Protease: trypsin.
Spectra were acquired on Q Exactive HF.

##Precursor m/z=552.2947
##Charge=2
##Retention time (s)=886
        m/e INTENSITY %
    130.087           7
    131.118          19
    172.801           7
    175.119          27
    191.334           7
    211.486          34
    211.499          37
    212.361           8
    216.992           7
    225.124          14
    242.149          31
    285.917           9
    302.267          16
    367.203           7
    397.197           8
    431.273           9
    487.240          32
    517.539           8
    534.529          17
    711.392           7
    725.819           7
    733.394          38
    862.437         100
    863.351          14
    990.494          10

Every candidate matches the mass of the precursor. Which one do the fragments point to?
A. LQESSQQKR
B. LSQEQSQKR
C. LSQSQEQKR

A = LQESSQQKR.

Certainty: 99%
Assigned peaks: y1 at 175.119, b2-NH3 at 225.124, b2 at 242.149, y6 2+ at 367.203, y3 at 431.273, y8-NH3 2+ at 487.240, y6 at 733.394, y7 at 862.437, y8 at 990.494